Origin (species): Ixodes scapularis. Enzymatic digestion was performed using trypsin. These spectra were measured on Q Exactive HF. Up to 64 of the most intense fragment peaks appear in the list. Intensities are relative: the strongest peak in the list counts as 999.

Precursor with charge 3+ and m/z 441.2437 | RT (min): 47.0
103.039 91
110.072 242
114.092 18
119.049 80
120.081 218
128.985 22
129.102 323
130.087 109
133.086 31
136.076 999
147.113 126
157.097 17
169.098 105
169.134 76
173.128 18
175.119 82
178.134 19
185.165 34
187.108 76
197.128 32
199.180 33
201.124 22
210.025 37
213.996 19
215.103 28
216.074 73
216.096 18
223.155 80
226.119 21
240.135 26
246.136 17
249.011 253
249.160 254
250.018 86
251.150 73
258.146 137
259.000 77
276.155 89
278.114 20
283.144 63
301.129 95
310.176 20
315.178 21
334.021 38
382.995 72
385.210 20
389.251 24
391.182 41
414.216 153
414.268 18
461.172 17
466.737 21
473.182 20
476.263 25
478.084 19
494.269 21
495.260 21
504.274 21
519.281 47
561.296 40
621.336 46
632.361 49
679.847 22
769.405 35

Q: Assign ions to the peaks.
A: imm. H (110.07) | y1-H2O+ (129.10) | y1-NH3+ (130.09) | imm. Y (136.08) | y1+ (147.11) | int HI-CO (223.16) | a2+ (249.16) | int HI (251.15) | y2-H2O+ (258.15) | y2+ (276.16) | int YH (301.13) | y6++ (385.21) | y3+ (391.18) | y7++ (466.74) | int HIKD (494.27) | y4+ (519.28) | y5+ (632.36) | y6+ (769.41)

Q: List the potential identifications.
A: YIIYHIKDEK
Estimated confidence: 99%

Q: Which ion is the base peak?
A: m/z 136.076 is identified as imm. Y, representing the immonium ion of tyrosine.

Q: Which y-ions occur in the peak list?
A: y1, y2, y3, y4, y5, y6 and y7.